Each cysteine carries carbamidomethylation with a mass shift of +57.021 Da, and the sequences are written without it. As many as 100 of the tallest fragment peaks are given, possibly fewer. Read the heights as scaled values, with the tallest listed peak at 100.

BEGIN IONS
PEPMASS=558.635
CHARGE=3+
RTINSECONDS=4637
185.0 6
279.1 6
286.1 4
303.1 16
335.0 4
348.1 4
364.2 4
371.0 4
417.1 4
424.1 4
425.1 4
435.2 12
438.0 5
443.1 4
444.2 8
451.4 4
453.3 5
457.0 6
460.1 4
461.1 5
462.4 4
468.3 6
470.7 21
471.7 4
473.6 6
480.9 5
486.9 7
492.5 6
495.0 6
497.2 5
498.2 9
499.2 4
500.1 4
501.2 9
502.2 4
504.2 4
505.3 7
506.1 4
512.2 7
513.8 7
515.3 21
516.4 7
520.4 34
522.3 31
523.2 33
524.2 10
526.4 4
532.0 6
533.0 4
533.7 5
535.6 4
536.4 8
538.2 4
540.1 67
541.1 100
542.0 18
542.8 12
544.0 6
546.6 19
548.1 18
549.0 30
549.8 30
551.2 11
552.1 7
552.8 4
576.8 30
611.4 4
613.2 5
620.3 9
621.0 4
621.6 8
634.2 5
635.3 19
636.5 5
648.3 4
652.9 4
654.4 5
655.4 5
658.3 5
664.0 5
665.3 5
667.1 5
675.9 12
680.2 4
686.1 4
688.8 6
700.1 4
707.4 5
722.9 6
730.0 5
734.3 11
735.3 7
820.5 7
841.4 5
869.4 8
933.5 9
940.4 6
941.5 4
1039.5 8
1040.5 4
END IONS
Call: VWDLAQQVVLSSYR[Label:13C(6)15N(4)] (90%)
PTMs: a heavy SILAC label on R14
Molecular formula: C70[13C]6H118N16[15N]4O22
Intensity explained: 23%
Bonds covered: 8 of 13
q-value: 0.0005
Annotated peaks:
- 185.0: y1
- 348.1: y2
- 435.2: y3
- 522.3: y4
- 635.3: y5
- 734.3: y6
- 286.1: b2
- 841.4: b7
- 940.4: b8
- 470.7: b8++
- 1039.5: b9
- 520.4: b9++
- 576.8: b10++
- 620.3: b11++
- 536.4: y9-H2O++
- 636.5: y5 isotope
- 941.5: b8 isotope
- 1040.5: b9 isotope

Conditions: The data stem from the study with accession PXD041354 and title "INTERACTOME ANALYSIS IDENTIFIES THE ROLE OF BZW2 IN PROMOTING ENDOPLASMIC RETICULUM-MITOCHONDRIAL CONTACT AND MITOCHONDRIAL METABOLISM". Organism: Homo sapiens. Sample details: strain: HEK293; material: cells; genotype: stable BZW2 expression; extract: anti-FLAG immunoprecipitation. The proteins had been digested by trypsin. For these measurements the instrument was Orbitrap Fusion and fragmentation was done by CID. The fragment scans are low resolution (about ±0.5 m/z).